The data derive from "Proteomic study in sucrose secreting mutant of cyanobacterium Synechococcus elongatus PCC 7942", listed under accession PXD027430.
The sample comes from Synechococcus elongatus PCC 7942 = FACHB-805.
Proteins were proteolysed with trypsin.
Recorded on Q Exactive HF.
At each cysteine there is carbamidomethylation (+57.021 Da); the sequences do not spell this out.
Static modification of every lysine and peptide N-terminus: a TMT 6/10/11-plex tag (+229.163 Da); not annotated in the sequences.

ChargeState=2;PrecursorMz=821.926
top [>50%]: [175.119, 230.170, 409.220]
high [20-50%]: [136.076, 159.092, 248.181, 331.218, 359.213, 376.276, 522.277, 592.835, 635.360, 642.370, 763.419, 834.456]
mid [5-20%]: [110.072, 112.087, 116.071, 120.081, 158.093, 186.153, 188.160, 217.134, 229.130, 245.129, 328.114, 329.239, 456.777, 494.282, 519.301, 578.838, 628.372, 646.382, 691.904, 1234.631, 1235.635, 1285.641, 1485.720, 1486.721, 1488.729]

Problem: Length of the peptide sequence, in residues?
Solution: 11 amino acid residues.

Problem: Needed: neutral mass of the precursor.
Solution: Evaluating 2 × (m/z − 1.00728) gives 1641.837 Da.

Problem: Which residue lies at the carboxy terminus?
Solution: R (arginine).

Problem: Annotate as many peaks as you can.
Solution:
- 112.087: Imm-R-NH3
- 136.076: Imm-Y
- 158.093: y1-NH3
- 159.092: Imm-W
- 175.119: y1
- 229.130: y2-NH3
- 230.170: cleaved tag
- 331.218: a1
- 359.213: b1
- 409.220: y3
- 494.282: a2
- 522.277: b2
- 635.360: b3
- 763.419: b4
- 834.456: b5
- 1234.631: b8
- 1235.635: b8 isotope

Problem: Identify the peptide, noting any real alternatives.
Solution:
#1 EYLQAWVDYAR: firm, 99%

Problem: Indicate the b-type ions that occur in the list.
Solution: b1, b2, b3, b4, b5 and b8.

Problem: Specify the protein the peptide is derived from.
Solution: LL-diaminopimelate aminotransferase (dapL, Q31PY6), residues 196 to 206.